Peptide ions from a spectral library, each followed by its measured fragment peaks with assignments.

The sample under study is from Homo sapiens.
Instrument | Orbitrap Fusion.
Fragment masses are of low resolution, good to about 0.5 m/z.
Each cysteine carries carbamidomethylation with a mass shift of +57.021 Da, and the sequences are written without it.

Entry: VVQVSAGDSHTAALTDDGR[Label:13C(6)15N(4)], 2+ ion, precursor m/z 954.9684
1. [327.23, 100.0] (b3)
2. [1484.60, 91.5]
3. [242.08, 67.3] (y2)
4. [847.67, 60.2]
5. [1326.50, 53.3]
6. [1154.47, 53.3]
7. [1485.59, 46.5]
8. [357.14, 43.9] (y3)
9. [1397.56, 38.8]
10. [1153.49, 38.4] (y11)
11. [199.09, 38.4] (b2)
12. [929.42, 34.2] (y9)
13. [1483.62, 33.7] (y15)
14. [1327.53, 32.8]
15. [930.41, 32.7]
16. [171.12, 31.9] (a2)
17. [328.20, 31.8]
18. [228.12, 29.8]
19. [1583.59, 29.7]
20. [742.57, 27.5] (y15 2+)
21. [625.27, 27.0]
22. [1155.48, 25.3]
23. [1325.48, 25.2] (y13)
24. [829.39, 24.9]
25. [856.47, 24.3]
26. [828.40, 24.0] (y8)
27. [200.09, 23.6]
28. [758.45, 23.2]
29. [573.23, 23.1] (y5)
30. [848.45, 23.1]
31. [757.33, 22.5] (y7)
32. [1067.48, 21.5]
33. [1486.56, 21.1]
34. [1584.62, 20.5]
35. [946.71, 19.6]
36. [725.41, 18.9]
37. [686.27, 18.9] (y6)
38. [792.49, 18.8]
39. [889.31, 17.3]
40. [1066.45, 16.6] (y10)
Posterior probability: 0.99

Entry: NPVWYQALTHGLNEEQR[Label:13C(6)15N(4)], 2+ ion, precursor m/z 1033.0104
1. [311.19, 100.0] (b3)
2. [1093.53, 70.6] (y9)
3. [1569.66, 66.1] (y13 isotope)
4. [1568.68, 63.4] (y13)
5. [992.49, 60.4] (y8)
6. [855.46, 56.7] (y7)
7. [1277.61, 56.2] (y11)
8. [1405.67, 56.2] (y12)
9. [1755.74, 54.6] (y14 isotope)
10. [294.15, 53.5] (b3-NH3)
11. [1206.57, 51.5] (y10)
12. [1278.63, 50.9] (y11 isotope)
13. [1754.76, 50.5] (y14)
14. [1094.50, 43.6] (y9 isotope)
15. [212.15, 42.7] (b2)
16. [1406.66, 41.8] (y12 isotope)
17. [878.16, 35.6] (y14 2+)
18. [993.45, 34.7] (y8 isotope)
19. [1207.55, 31.9] (y10 isotope)
20. [1570.68, 29.5]
21. [313.18, 27.7] (y2)
22. [497.34, 27.3] (b4)
23. [1756.75, 27.2]
24. [1024.74, 26.9]
25. [856.42, 26.6] (y7 isotope)
26. [293.19, 26.0] (b3-H2O)
27. [976.61, 23.1]
28. [480.30, 21.2] (b4-NH3)
29. [312.18, 18.1]
30. [159.10, 17.4] (imm W)
31. [1388.61, 16.4] (y12-NH3)
32. [1407.64, 15.4]
33. [252.12, 15.3]
34. [1279.60, 15.3]
35. [185.15, 14.6] (y1)
36. [442.31, 13.6] (y3)
37. [295.17, 13.5]
38. [660.31, 12.7] (b5)
39. [1095.52, 12.7]
40. [859.40, 12.6] (b7)
Posterior probability: 0.99